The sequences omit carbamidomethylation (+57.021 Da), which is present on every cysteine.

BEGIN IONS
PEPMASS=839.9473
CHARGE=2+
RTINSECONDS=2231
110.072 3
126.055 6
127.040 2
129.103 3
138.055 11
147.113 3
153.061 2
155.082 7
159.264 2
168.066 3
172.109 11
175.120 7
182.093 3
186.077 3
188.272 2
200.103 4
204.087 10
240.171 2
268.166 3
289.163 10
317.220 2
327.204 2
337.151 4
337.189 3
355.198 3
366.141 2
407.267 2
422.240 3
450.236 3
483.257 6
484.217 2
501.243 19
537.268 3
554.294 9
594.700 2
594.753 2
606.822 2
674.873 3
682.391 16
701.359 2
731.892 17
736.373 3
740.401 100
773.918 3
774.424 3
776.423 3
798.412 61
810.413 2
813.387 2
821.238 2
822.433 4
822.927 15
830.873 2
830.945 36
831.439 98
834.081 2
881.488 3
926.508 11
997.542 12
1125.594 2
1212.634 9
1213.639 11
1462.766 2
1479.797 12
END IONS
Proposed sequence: QAPGLSQAKPSLPDRN (0.99)
Modifications: none
Molecular formula: C71H119N23O24
Protein match: SURP and G-patch domain-containing protein 2 (SUGP2, Q8IX01)
Observed mass: 1677.880 Da
Order taken from the database: Q1-A2, P3-L5, S11-L12, P13-D14
Fragment ions: 289.163 y2, 501.243 y4, 701.359 y6, 798.412 y7, 926.508 y8, 997.542 y9, 1125.594 y10, 1212.634 y11, 606.822 y11(2+), 1479.797 y14, 740.401 y14(2+), 200.103 b2, 554.294 b6, 881.488 b9, 773.918 b15(2+), 484.217 y4-17, 1462.766 y14-17, 731.892 y14-17(2+), 182.093 b2-18, 337.151 b4-17, 450.236 b5-17, 537.268 b6-17, 172.109 a2, 830.945 p-18(2+), 831.439 p-17(2+), 155.082 int. PG, 268.166 int. PGL, 355.198 int. PGLS, 483.257 int. PGLSQ, 774.424 b15(2+) isotope, 1213.639 y11 isotope

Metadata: Species of origin: Homo sapiens. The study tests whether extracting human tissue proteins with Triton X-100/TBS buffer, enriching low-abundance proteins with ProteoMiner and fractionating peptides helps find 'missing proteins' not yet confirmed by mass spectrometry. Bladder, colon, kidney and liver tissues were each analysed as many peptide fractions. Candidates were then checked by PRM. Sample conditions: material: bladder tissue; method: LC-MS/MS, Q Exactive HF. The fragments were produced by HCD.